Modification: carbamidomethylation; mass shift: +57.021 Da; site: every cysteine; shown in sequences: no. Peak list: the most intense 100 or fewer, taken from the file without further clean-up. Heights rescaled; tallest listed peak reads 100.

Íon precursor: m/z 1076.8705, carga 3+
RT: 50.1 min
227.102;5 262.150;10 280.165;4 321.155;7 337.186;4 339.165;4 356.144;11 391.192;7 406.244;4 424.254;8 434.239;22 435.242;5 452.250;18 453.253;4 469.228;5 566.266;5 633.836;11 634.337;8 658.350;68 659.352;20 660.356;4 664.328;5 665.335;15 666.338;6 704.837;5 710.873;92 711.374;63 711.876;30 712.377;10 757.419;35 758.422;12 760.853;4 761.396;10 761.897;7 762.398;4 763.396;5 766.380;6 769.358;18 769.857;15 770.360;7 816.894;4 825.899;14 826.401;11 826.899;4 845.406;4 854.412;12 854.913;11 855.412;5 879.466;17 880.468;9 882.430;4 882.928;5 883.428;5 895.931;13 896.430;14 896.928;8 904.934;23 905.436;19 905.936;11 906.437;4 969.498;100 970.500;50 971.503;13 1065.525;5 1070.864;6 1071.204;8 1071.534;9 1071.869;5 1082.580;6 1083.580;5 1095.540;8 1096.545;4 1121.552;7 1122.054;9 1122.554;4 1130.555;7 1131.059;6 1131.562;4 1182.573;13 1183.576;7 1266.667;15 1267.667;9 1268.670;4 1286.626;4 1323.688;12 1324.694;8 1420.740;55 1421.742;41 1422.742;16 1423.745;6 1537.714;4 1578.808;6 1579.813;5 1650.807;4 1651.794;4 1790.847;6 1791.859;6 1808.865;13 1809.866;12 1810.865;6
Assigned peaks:
* 227.102 = int. PE
* 262.150 = y2
* 339.165 = int. PGPS
* 356.144 = int. PEE
* 391.192 = y3
* 452.250 = int. PGPSL
* 453.253 = int. PGPSL M+1
* 469.228 = int. PEEL
* 566.266 = b5
* 633.836 = y12++
* 634.337 = y12++ M+1
* 658.350 = y6
* 659.352 = y6 M+1
* 660.356 = y6 M+2
* 665.335 = b6
* 666.338 = b6 M+1
* 704.837 = b13++
* 710.873 = y14++
* 711.374 = y14++ M+1
* 711.876 = y14++ M+2
* 712.377 = y14++ M+3
* 757.419 = y7
* 758.422 = y7 M+1
* 761.396 = y15++
* 761.897 = y15++ M+1
* 762.398 = y15++ M+2
* 766.380 = b7
* 769.358 = b14++
* 769.857 = b14++ M+1
* 770.360 = b14++ M+2
* 816.894 = b15-H2O++
* 825.899 = b15++
* 826.401 = b15++ M+1
* 826.899 = b15++ M+2
* 845.406 = b16-H2O++
* 854.412 = b16++
* 854.913 = b16++ M+1
* 855.412 = b16++ M+2
* 879.466 = b8
* 880.468 = b8 M+1
* 895.931 = b17-H2O++
* 896.430 = b17-H2O++ M+1
* 896.928 = b17-H2O++ M+2
* 904.934 = b17++
* 905.436 = b17++ M+1
* 905.936 = b17++ M+2
* 906.437 = b17++ M+3
* 969.498 = y9
* 970.500 = y9 M+1
* 971.503 = y9 M+2
* 1070.864 = precursor-H2O+++
* 1071.204 = precursor-H2O+++ M+1
* 1071.534 = precursor-H2O+++ M+2
* 1071.869 = precursor-H2O+++ M+3
* 1082.580 = y10
* 1083.580 = y10 M+1
* 1095.540 = b10
* 1096.545 = b10 M+1
* 1121.552 = b22-H2O++
* 1122.054 = b22-H2O++ M+1
* 1122.554 = b22-H2O++ M+2
* 1130.555 = b22++
* 1131.059 = b22++ M+1
* 1131.562 = b22++ M+2
* 1182.573 = b11
* 1183.576 = b11 M+1
* 1266.667 = y12
* 1267.667 = y12 M+1
* 1268.670 = y12 M+2
* 1323.688 = y13
* 1324.694 = y13 M+1
* 1420.740 = y14
* 1421.742 = y14 M+1
* 1422.742 = y14 M+2
* 1423.745 = y14 M+3
* 1537.714 = b14
* 1578.808 = y16
* 1579.813 = y16 M+1
* 1650.807 = b15
* 1790.847 = b17-H2O
* 1791.859 = b17-H2O M+1
* 1808.865 = b17
* 1809.866 = b17 M+1
* 1810.865 = b17 M+2
Candidate: KENGHVTISESPEELGTPGPSLPDVPGIESR
Certainty: very high
PTMs: none | Molecular formula: C138H222N38O51 | Calculated monoisotopic mass: 3227.5946 Da | Mass error: -1.5 ppm | Intensity explained: 92% | Protein match: Reticulon-1 (RTN1, Q16799) | Position in protein: 129-159

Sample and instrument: The biological source of the sample is Homo sapiens. Fragmentation method: HCD.